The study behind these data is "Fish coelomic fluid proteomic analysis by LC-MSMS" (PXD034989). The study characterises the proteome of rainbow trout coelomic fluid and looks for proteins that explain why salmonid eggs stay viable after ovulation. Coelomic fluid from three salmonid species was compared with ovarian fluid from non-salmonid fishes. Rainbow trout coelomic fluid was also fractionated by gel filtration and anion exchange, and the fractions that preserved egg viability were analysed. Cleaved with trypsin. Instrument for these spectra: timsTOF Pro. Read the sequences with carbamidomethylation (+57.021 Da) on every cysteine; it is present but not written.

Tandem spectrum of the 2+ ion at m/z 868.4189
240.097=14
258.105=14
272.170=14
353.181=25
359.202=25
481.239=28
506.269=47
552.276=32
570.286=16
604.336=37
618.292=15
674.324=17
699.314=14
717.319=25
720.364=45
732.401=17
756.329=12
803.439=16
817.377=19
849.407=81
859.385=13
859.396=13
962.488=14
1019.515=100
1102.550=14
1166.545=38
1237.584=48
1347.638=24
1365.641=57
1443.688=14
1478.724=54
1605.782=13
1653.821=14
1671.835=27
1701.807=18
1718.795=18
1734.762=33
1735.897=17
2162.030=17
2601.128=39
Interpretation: EQLQAM[Oxidation]GLEDVFSPR
Estimated probability: 0.99
Also possible: none found
Mods: oxidation on M6 | Calculated mass: 1734.8247 Da | Matched intensity: 69% | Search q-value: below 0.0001 | From protein: Antithrombin-III (LOC106613587, A0A1S3T4H3) | Observed mass: 1734.823 Da | Order not shown by the fragments: E1-Q2, D10-V11, P14-R15
Labelled peaks: 240.097: b2-H2O, 258.105: b2, 272.170: y2, 353.181: b3-H2O, 359.202: y3, 481.239: b4-H2O, 506.269: y4, 552.276: b5-H2O, 570.286: b5, 674.324: y12-H2O^2+, 699.314: b6-H2O, 717.319: b6, 720.364: y6, 756.329: b7-H2O, 849.407: y7, 962.488: y8, 1019.515: y9, 1102.550: y10-CH4SO, 1166.545: y10, 1237.584: y11, 1347.638: y12-H2O, 1365.641: y12, 1478.724: y13